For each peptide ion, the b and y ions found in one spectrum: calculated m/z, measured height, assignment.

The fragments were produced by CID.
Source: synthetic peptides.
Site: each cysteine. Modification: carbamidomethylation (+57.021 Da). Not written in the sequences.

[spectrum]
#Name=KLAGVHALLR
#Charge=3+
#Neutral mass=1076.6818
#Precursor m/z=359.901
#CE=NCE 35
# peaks
157.115 0.012 (b(3)²⁺)
175.119 0.033 (y(1))
201.147 0.002 (y(3)²⁺)
235.160 0.002 (b(5)²⁺)
236.666 0.013 (y(4)²⁺)
242.186 0.021 (b(2))
288.203 0.053 (y(2))
303.690 0.203 (b(6)²⁺)
305.195 0.240 (y(5)²⁺)
313.223 0.033 (b(3))
339.208 0.069 (b(7)²⁺)
354.729 0.697 (y(6)²⁺)
370.245 0.005 (b(4))
383.240 0.136 (y(7)²⁺)
395.750 0.019 (b(8)²⁺)
401.287 0.180 (y(3))
418.759 0.675 (y(8)²⁺)
452.292 0.102 (b(9)²⁺)
469.313 0.074 (b(5))
472.324 0.461 (y(4))
475.301 1.000 (y(9)²⁺)
606.372 0.008 (b(6))
609.383 0.078 (y(5))
677.409 0.001 (b(7))
708.452 0.003 (y(6))
765.473 0.022 (y(7))
790.493 0.001 (b(8))
836.510 0.001 (y(8))

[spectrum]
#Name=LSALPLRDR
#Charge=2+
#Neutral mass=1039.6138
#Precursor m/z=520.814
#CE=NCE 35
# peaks
175.119 0.368 (y(1))
201.123 0.038 (b(2))
272.160 0.179 (b(3))
280.169 0.007 (y(4)²⁺)
290.146 0.049 (y(2))
328.696 0.258 (y(5)²⁺)
376.245 0.014 (b(7)²⁺)
385.238 0.152 (y(6)²⁺)
385.245 0.152 (b(4))
420.756 0.197 (y(7)²⁺)
446.247 0.038 (y(3))
464.272 0.216 (y(8)²⁺)
482.297 0.094 (b(5))
559.331 0.027 (y(4))
595.381 0.032 (b(6))
656.384 0.299 (y(5))
751.482 0.064 (b(7))
769.468 0.064 (y(6))
840.505 0.031 (y(7))
866.509 1.000 (b(8))
927.537 0.013 (y(8))

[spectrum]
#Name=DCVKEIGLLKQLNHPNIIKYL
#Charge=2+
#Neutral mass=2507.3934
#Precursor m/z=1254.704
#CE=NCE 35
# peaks
375.133 0.058 (b(3))
423.260 0.160 (y(3))
503.228 0.066 (b(4))
536.344 0.127 (y(4))
632.271 0.457 (b(5))
649.428 0.053 (y(5))
676.888 0.008 (y(11)²⁺)
699.395 0.019 (b(12)²⁺)
745.355 0.423 (b(6))
756.416 0.031 (b(13)²⁺)
763.471 0.073 (y(6))
797.477 0.017 (y(13)²⁺)
802.376 0.181 (b(7))
824.946 0.063 (b(14)²⁺)
860.524 0.979 (y(7))
873.472 0.076 (b(15)²⁺)
882.530 0.069 (y(15)²⁺)
915.460 0.296 (b(8))
939.072 0.052 (y(16)²⁺)
997.583 0.363 (y(8))
1003.594 0.072 (y(17)²⁺)
1028.544 0.518 (b(9))
1067.641 0.032 (y(18)²⁺)
1111.626 0.387 (y(9))
1156.639 0.369 (b(10))
1189.157 0.632 (b(20)²⁺)
1224.710 0.418 (y(10))
1284.698 0.190 (b(11))
1352.769 0.305 (y(11))
1397.782 0.376 (b(12))
1480.863 0.627 (y(12))
1511.825 0.372 (b(13))
1593.948 0.377 (y(13))
1648.884 1.000 (b(14))
1707.032 0.095 (y(14))
1745.937 0.075 (b(15))
1764.053 0.498 (y(15))
1859.980 0.080 (b(16))
1877.137 0.232 (y(16))
1973.064 0.110 (b(17))

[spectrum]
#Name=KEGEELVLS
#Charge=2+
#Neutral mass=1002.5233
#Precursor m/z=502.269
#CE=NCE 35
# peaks
219.134 0.294 (y(2))
258.145 0.009 (b(2))
287.129 0.001 (b(5)²⁺)
315.166 0.003 (b(3))
318.202 0.024 (y(3))
343.671 0.005 (b(6)²⁺)
393.206 0.121 (b(7)²⁺)
431.286 0.028 (y(4))
444.209 0.040 (b(4))
449.748 0.752 (b(8)²⁺)
560.329 0.015 (y(5))
573.251 0.031 (b(5))
686.336 0.088 (b(6))
689.372 0.034 (y(6))
746.393 0.010 (y(7))
785.404 1.000 (b(7))
875.436 0.006 (y(8))
898.488 0.326 (b(8))

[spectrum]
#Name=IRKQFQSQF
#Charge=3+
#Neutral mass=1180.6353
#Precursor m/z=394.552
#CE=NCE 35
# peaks
166.086 0.115 (y(1))
199.647 0.001 (b(3)²⁺)
263.677 0.003 (b(4)²⁺)
270.192 0.007 (b(2))
294.145 0.003 (y(2))
337.211 0.011 (b(5)²⁺)
381.177 0.009 (y(3))
398.287 0.001 (b(3))
401.240 0.074 (b(6)²⁺)
444.756 0.097 (b(7)²⁺)
456.732 0.001 (y(7)²⁺)
508.785 1.000 (b(8)²⁺)
509.235 1.000 (y(4))
526.346 0.002 (b(4))
656.304 0.001 (y(5))
673.414 0.001 (b(5))
784.362 0.001 (y(6))
801.473 0.001 (b(6))
888.505 0.001 (b(7))
912.457 0.001 (y(7))

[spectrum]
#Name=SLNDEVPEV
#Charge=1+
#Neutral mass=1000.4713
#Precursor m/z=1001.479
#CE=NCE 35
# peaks
315.166 0.014 (b(3))
344.182 0.169 (y(3))
430.193 0.069 (b(4))
443.250 0.065 (y(4))
559.236 0.052 (b(5))
572.293 0.004 (y(5))
658.304 1.000 (b(6))
687.320 0.003 (y(6))
755.357 0.022 (b(7))
801.362 0.011 (y(7))
884.400 0.113 (b(8))
914.447 0.002 (y(8))

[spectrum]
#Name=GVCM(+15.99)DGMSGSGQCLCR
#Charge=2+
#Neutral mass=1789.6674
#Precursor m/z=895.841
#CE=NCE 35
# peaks
317.128 0.046 (b(3))
335.150 0.098 (y(2))
448.234 0.084 (y(3))
464.163 0.024 (b(4))
469.203 0.010 (y(8)²⁺)
578.239 0.022 (y(10)²⁺)
579.190 0.104 (b(5))
608.264 0.275 (y(4))
636.212 0.071 (b(6))
664.263 0.014 (y(12)²⁺)
736.323 0.087 (y(5))
737.781 0.097 (y(13)²⁺)
767.252 0.204 (b(7))
793.344 0.315 (y(6))
817.796 1.000 (y(14)²⁺)
854.284 0.176 (b(8))
867.330 0.126 (y(15)²⁺)
880.376 0.153 (y(7))
911.306 0.024 (b(9))
937.398 0.356 (y(8))
998.338 0.055 (b(10))
1024.430 0.522 (y(9))
1055.359 0.017 (b(11))
1155.470 0.066 (y(10))
1183.418 0.080 (b(12))
1212.492 0.312 (y(11))
1327.519 0.082 (y(12))
1343.448 0.107 (b(13))
1456.532 0.081 (b(14))
1474.554 0.076 (y(13))
1616.563 0.049 (b(15))
1634.585 0.011 (y(14))

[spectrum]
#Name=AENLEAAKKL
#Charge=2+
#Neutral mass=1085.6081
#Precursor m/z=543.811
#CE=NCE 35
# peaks
201.087 0.179 (b(2))
260.197 0.281 (y(2))
315.130 0.283 (b(3))
330.208 0.009 (y(6)²⁺)
388.292 0.168 (y(3))
414.217 0.016 (b(8)²⁺)
428.214 0.192 (b(4))
443.771 1.000 (y(8)²⁺)
459.329 0.179 (y(4))
478.264 0.219 (b(9)²⁺)
508.293 0.147 (y(9)²⁺)
530.366 0.393 (y(5))
557.257 0.089 (b(5))
628.294 0.100 (b(6))
659.409 0.545 (y(6))
699.331 0.176 (b(7))
772.493 0.161 (y(7))
827.426 0.114 (b(8))
886.536 0.283 (y(8))
955.521 0.068 (b(9))
1015.578 0.003 (y(9))

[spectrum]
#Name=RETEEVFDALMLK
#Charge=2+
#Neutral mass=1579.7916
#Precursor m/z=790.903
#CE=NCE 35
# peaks
260.197 0.130 (y(2))
286.151 0.019 (b(2))
387.199 0.027 (b(3))
391.237 0.172 (y(3))
419.231 0.032 (y(7)²⁺)
446.214 0.038 (b(7)²⁺)
503.727 0.241 (b(8)²⁺)
516.241 0.119 (b(4))
533.286 0.012 (y(9)²⁺)
539.246 0.299 (b(9)²⁺)
575.359 0.736 (y(5))
595.788 0.195 (b(10)²⁺)
597.807 0.007 (y(10)²⁺)
645.284 0.223 (b(5))
648.331 0.062 (y(11)²⁺)
661.308 0.143 (b(11)²⁺)
690.385 0.098 (y(6))
712.853 0.062 (y(12)²⁺)
717.850 0.099 (b(12)²⁺)
744.352 0.341 (b(6))
837.454 0.098 (y(7))
891.421 0.072 (b(7))
936.522 0.068 (y(8))
1006.448 1.000 (b(8))
1065.565 0.071 (y(9))
1077.485 0.552 (b(9))
1190.569 0.593 (b(10))
1194.608 0.028 (y(10))
1295.655 0.043 (y(11))
1321.609 0.618 (b(11))
1424.698 0.045 (y(12))
1434.693 0.373 (b(12))